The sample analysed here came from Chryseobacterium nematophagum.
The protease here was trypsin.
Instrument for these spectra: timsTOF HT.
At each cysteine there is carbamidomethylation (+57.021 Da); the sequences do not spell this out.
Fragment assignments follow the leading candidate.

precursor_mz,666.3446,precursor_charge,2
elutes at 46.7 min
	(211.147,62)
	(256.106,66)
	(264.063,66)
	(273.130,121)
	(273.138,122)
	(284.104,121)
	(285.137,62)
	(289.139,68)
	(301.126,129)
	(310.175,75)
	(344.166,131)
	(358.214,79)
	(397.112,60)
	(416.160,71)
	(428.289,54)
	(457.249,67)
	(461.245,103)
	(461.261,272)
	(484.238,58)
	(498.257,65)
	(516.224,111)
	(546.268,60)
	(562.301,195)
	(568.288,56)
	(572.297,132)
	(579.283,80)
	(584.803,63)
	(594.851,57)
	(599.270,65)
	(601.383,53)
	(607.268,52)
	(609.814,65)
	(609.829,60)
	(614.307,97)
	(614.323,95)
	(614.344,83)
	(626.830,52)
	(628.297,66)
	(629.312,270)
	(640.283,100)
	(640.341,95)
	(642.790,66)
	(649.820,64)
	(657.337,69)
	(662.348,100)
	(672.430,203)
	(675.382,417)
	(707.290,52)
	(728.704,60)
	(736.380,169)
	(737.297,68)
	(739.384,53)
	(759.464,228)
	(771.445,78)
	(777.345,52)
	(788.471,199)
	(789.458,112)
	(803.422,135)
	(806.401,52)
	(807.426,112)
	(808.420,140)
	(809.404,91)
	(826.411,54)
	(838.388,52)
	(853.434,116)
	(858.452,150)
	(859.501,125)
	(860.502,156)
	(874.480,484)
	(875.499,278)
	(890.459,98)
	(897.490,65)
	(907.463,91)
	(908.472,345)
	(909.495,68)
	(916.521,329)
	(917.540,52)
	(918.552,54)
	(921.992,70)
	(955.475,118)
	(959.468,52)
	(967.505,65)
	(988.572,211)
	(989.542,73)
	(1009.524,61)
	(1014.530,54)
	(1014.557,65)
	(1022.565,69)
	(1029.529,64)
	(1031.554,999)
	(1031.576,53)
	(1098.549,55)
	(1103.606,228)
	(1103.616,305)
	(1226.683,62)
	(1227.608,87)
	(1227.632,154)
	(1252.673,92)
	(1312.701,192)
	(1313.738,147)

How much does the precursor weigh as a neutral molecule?
It is 1330.675 Da, since (m/z − 1.00728) × 2 gives that value.

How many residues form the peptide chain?
Peptide length = 11 residues.

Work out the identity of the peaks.
461.245 y3, 562.301 y4, 675.382 y5, 788.471 y6, 859.501 y7, 916.521 y8, 1031.554 y9, 301.126 b2, 416.160 b3, 771.445 y6-NH3, 1014.530 y9-NH3, 284.104 b2-NH3, 640.283 b6-NH3, 853.434 b8-H2O, 273.138 a2, 657.337 p-H2O++

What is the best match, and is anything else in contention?
NWN[Deamidated]GAILTWQK
Confidence in the match: confident